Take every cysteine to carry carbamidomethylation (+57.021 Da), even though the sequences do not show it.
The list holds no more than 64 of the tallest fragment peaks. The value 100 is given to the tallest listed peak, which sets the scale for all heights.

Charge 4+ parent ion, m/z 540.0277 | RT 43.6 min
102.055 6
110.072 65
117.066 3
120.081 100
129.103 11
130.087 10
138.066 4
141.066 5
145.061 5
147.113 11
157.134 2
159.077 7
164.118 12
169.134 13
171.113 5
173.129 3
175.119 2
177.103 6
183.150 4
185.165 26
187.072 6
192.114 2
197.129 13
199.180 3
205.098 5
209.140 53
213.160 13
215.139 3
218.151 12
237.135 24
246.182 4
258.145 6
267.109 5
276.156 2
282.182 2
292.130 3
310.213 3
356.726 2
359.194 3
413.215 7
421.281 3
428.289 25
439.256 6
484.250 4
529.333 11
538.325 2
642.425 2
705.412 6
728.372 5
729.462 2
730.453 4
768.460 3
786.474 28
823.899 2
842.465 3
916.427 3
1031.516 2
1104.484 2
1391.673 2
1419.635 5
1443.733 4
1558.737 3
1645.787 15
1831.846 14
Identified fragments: y1 +K = 147.113, y2 +E = 276.156, y3 +H = 413.215, y4 +A = 484.250, y6 +PF = 728.372, y12 = 1443.733, y13 +D = 1558.737, y14 +S = 1645.787, y16 +GE = 1831.846, y16++ = 916.427, b2 +VL = 213.160, y1-H2O = 129.103, y1-NH3 = 130.087, y2-H2O = 258.145, a2 = 185.165, GE-CO internal = 159.077, IG internal = 171.113, GE internal = 187.072, TL-H2O internal = 197.129, TL internal = 215.139, HE internal = 267.109, imm. E = 102.055, imm. H = 110.072, imm. F = 120.081
Peptide candidates: {"VLIGESDTLERSEPFAHEK": "99%"}
Mods: none
Formula: C94H149N25O33
Calculated monoisotopic mass: 2156.0750 Da
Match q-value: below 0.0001
Protein: Aldehyde-alcohol dehydrogenase (adhE, A0A0B7H3C5)
Residues whose order the peaks leave open: V1-L2, G4-E5, T8-E13, P14-F15
Probable second peptide in the scan: SGFGSITPIAK, charge 2, m/z 539.31; its peaks: b2 = 145.061, y2 = 218.151, b3 = 292.130, y4 = 428.289, y5 = 529.333, y8 = 786.474

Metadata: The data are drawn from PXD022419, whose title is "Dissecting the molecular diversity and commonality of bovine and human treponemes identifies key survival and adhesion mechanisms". The sample: material: cell pellet. The peptides result from digestion with trypsin. Instrument for these spectra: Q Exactive.